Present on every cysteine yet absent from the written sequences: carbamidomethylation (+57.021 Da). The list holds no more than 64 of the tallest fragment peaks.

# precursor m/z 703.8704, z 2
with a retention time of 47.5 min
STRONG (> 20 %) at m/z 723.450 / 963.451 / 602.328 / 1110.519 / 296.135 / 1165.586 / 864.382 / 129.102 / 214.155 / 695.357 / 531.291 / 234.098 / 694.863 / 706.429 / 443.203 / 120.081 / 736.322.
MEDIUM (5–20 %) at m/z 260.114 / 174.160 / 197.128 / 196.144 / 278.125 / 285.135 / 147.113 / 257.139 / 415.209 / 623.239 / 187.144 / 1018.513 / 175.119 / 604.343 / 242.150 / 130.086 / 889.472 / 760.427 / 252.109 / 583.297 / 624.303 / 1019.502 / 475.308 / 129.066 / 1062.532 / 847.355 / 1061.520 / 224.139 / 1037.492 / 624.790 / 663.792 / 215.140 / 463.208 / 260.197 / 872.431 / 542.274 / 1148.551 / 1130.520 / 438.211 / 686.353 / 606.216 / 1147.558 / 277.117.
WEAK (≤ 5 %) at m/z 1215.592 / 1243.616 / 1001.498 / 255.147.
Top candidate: QIFEENRETLK (0.99)
Modified residues: none; Elemental formula: C61H99N17O21; Calculated mass: 1405.7201 Da; Precursor mass error: +4.3 ppm; Share of listed intensity explained: 27%; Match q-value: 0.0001; From protein: Transmembrane protein 208 (TMEM208, Q9BTX3); Position in protein: 14-24; Taxon: Homo sapiens
Ions assigned: 120.081 = imm. F, 129.102 = y1-H2O, 130.086 = y1-NH3, 147.113 = y1, 214.155 = a2, 224.139 = b2-H2O, 242.150 = b2, 260.197 = y2, 583.297 = y9²⁺, 694.863 = p-H2O²⁺, 695.357 = p-NH3²⁺, 760.427 = y6, 889.472 = y7, 1001.498 = y8-NH3, 1018.513 = y8, 1130.520 = b9-NH3, 1148.551 = y9-NH3, 1165.586 = y9
Probable co-eluting peptide: GTHFVQLCCQR (2+, m/z 703.33): 175.119 = y1, 296.135 = b3, 443.203 = b4, 463.208 = y3, 542.274 = b5, 623.239 = y4, 736.322 = y5, 864.382 = y6, 963.451 = y7, 1110.519 = y8

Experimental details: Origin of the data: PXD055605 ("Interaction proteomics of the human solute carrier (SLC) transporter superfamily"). Species sampled: Homo sapiens. Sample details: strain: HEK 293 Jump In T-REx; material: cells; genotype: overexpression of strep-HA-tagged SLC15A3; treatment: doxycycline induction; dose: 1 µg/mL doxycycline; time: 24 h induction; medium: high-glucose DMEM with 10% FBS; extract: StrepTactin affinity purification. The peptides come from proteins digested with trypsin. For these measurements the instrument was Q Exactive and fragmentation was done by HCD.